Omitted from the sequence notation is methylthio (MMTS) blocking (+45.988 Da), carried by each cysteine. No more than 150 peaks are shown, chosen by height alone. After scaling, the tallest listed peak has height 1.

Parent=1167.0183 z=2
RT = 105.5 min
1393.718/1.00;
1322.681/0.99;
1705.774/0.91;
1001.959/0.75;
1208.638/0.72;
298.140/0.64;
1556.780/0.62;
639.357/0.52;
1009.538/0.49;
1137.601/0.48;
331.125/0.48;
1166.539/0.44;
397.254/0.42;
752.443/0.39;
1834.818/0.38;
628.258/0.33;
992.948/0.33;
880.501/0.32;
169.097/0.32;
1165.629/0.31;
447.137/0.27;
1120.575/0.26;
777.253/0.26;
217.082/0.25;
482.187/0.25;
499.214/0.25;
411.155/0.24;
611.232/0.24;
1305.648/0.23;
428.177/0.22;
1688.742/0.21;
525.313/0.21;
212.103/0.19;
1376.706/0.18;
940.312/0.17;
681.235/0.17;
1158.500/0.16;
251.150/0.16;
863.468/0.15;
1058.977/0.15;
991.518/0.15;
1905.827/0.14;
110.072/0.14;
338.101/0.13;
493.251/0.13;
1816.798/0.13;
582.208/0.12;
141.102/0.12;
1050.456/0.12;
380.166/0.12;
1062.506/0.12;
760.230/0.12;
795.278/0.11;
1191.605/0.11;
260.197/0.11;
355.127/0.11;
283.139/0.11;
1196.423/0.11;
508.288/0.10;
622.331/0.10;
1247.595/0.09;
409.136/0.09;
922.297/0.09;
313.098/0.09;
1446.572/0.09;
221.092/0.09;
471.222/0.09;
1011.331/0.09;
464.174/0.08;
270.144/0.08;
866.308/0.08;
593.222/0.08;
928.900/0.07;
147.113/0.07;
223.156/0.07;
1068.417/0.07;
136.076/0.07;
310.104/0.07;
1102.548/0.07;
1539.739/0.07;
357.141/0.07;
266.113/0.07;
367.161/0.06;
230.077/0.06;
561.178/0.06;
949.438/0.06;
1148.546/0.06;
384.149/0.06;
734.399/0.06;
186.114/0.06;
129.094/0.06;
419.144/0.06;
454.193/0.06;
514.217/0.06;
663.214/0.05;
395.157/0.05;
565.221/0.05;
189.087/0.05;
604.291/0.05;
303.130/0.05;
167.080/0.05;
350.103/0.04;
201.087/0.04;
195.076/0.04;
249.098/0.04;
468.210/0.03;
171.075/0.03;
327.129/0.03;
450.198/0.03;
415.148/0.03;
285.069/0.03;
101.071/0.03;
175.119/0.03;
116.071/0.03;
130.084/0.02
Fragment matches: 147.113 y1 +K; 260.197 y2 +I; 397.254 y3 +H; 525.313 y4 +Q; 639.357 y5 +N; 752.443 y6 +L; 880.501 y7 +Q; 1009.538 y8 +E; 1137.601 y9 +Q; 1208.638 y10 +A; 1322.681 y11 +N; 1393.718 y12 +A; 1556.780 y13 +Y; 1705.774 y14 +C; 1834.818 y15 +E; 1001.959 y17(2+) +PA; 1058.977 y18(2+) +N; 217.082 b2 +TD; 331.125 b3 +N; 428.177 b4 +P; 499.214 b5 +A; 628.258 b6 +E; 777.253 b7 +C; 940.312 b8 +Y; 1196.423 b11 +ANA; 130.084 y1-17; 508.288 y4-17; 622.331 y5-17; 863.468 y7-17; 1120.575 y9-17; 1191.605 y10-17; 1305.648 y11-17; 1688.742 y14-17; 1816.798 y15-18; 992.948 y17-18(2+); 411.155 b4-17; 482.187 b5-17; 611.232 b6-17; 760.230 b7-17; 189.087 a2; 303.130 a3; 471.222 a5; 1158.500 parent-17(2+); 141.102 internal PA-28; 169.097 internal PA; 201.087 internal AE; 212.103 internal NP; 223.156 internal HI-28; 230.077 internal DN; 251.150 internal HI; 283.139 internal NPA; 298.140 internal PAE; 327.129 internal DNP; 380.166 internal NQH; 447.137 internal PAEC; 493.251 internal LNQH; 681.235 internal PAECYA; 101.071 immonium Q; 110.072 immonium H; 136.076 immonium Y
Assignment: TDNPAECYANAQEQLNQHIK (very high)
Modified residues: only the fixed ones | Molecular formula: C96H149N29O35S2 | Precursor error: +0.4 ppm | Share of listed intensity explained: 78% | Bond coverage: 18 of 19 | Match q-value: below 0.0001 | Species: Gallus gallus | Stretches of unproven order: T1-D2

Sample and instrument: Sample source (organism): Gallus gallus. Sample details: strain: specific-pathogen-free White Leghorn; material: spleen; time: 4 days post-infection. The proteins underwent trypsin digestion. Recorded on Q Exactive.